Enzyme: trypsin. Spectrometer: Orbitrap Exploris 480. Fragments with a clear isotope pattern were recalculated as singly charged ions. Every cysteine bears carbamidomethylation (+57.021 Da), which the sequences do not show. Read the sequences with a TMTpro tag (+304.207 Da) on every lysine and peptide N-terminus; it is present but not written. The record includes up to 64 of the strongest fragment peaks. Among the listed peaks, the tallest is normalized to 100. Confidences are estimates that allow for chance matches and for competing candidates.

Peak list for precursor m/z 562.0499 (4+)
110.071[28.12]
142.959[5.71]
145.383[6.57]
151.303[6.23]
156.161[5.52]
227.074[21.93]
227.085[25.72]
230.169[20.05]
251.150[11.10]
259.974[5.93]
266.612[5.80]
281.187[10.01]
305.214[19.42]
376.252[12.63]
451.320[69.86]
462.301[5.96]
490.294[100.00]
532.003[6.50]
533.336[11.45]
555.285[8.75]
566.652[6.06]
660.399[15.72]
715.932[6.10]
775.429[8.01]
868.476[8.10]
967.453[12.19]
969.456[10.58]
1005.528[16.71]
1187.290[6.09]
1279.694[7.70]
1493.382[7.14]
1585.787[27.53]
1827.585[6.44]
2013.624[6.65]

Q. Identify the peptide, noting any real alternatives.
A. ANAVDQSHLHDSSQK [0.99]

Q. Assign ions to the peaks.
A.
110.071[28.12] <imm. H>
142.959[5.71] <unassigned>
145.383[6.57] <unassigned>
151.303[6.23] <unassigned>
156.161[5.52] <unassigned>
227.074[21.93] <unassigned>
227.085[25.72] <unassigned>
230.169[20.05] <unassigned>
251.150[11.10] <int HL>
259.974[5.93] <unassigned>
266.612[5.80] <unassigned>
281.187[10.01] <unassigned>
305.214[19.42] <tag ion>
376.252[12.63] <b1>
451.320[69.86] <y1>
462.301[5.96] <a2>
490.294[100.00] <b2>
532.003[6.50] <unassigned>
533.336[11.45] <a3>
555.285[8.75] <b8-H2O²⁺>
566.652[6.06] <unassigned>
660.399[15.72] <b4>
715.932[6.10] <unassigned>
775.429[8.01] <b5>
868.476[8.10] <y5>
967.453[12.19] <unassigned>
969.456[10.58] <unassigned>
1005.528[16.71] <y6>
1187.290[6.09] <unassigned>
1279.694[7.70] <unassigned>
1493.382[7.14] <unassigned>
1585.787[27.53] <y11>
1827.585[6.44] <unassigned>
2013.624[6.65] <unassigned>

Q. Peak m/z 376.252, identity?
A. The signal at m/z 376.252 corresponds to b1, namely the first residue (A), charge 1+.